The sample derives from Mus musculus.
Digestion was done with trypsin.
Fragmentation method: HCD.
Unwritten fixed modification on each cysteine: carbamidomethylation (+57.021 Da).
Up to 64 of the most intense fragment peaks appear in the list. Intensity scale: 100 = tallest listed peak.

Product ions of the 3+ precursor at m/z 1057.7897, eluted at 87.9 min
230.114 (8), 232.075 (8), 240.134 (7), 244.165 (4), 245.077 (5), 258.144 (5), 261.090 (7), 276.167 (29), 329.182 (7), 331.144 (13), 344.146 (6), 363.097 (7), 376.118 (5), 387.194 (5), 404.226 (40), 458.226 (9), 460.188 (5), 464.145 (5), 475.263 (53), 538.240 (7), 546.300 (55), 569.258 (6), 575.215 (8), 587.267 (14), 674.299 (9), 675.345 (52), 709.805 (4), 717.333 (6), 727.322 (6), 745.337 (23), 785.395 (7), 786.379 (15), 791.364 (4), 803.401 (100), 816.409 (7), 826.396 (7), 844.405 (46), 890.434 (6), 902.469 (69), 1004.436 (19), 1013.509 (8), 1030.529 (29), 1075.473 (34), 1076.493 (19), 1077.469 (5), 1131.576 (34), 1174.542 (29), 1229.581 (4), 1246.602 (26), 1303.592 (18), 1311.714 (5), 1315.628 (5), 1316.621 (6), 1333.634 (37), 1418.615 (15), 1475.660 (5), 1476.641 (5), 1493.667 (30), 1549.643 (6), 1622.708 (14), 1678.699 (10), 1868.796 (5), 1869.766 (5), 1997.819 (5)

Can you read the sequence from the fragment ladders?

A neutral mass of 3170.347 Da follows from the precursor at m/z 1057.7897 with charge 3+.

The y series goes from the C-terminus, and its starting value is water plus a proton (19.018):
y2 276.167: +257.149 = a gap that fits E + K, or R + T (order open)
y3 404.226: +128.059 = Q
y4 475.263: +71.037 = A
y5 546.300: +71.037 = A
y6 675.345: +129.045 = E
y7 803.401: +128.056 = Q
y8 902.469: +99.068 = V
y9 1030.529: +128.060 = Q
y10 1131.576: +101.047 = T
y11 1246.602: +115.026 = D
y12 1333.634: +87.032 = S
y13 1493.667: +160.033 = C(+57.02)
y14 1622.708: +129.041 = E
y 1997.819: +375.111 = a stretch of undetermined residues
The last y ion falls 1173.54 short of MH+, which corresponds to a stretch of undetermined residues

b-ion ladder, read starting at the N-terminus, from a single proton (1.007):
b2 258.144: +257.137 = a gap that fits E + K, or R + T (order open)
b3 329.182: +71.038 = A
b4 458.226: +129.044 = E
b5 587.267: +129.041 = E
b6 674.299: +87.032 = S
b7 745.337: +71.038 = A
b8 844.405: +99.068 = V
b9 1004.436: +160.031 = C(+57.02)
b10 1075.473: +71.037 = A
b11 1174.542: +99.069 = V
b12 1303.592: +129.050 = E
b13 1418.615: +115.023 = D
b14 1549.643: +131.028 = M
b15 1678.699: +129.056 = E

That gives [257.137]AEESAVCAVEDMECSDTQVQEAAQ[257.149]; these steps do not settle the rest.

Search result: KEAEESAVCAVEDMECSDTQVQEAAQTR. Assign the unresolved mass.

257.137 = KE (calculated 257.138)
257.149 = TR (calculated 257.149)
Peptide mass: 3170.344 Da (calculated).

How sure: firm, 99%
Peak annotations: 803.40 y7, 902.47 y8, 546.30 y5, 475.26 y4, 675.35 y6, 844.41 b8, 404.23 y3, 1333.63 y12, 1075.47 b10, 1131.58 y10, 1493.67 y13, 1174.54 b11, 1030.53 y9, 276.17 y2, 1246.60 y11, 745.34 b7, 1004.44 b9, 1303.59 b12, 1418.62 b13, 786.38 y7-NH3, 1622.71 y14, 587.27 b5, 331.14 internal AVC, 1678.70 b15, 458.23 b4, 674.30 b6, 1013.51 y9-NH3, 232.08 internal CA, 230.11 internal TQ, 363.10 internal CSD, 785.40 y7-H2O, 329.18 b3, 816.41 a8, 261.09 internal ME, 538.24 b10²⁺, 240.13 b2-H2O, 826.40 b8-H2O, 727.32 b7-H2O, 1549.64 b14, 344.15 internal VED, 569.26 b5-H2O, 1316.62 y12-H2O+i, 376.12 internal EDM, 1476.64 y13-NH3, 245.08 internal ED, 1315.63 y12-H2O, 1997.82 y17, 1475.66 y13-H2O, 464.15 internal CSDT, 460.19 internal CAVE, 258.14 b2, 709.81 b13²⁺, 1229.58 y11-NH3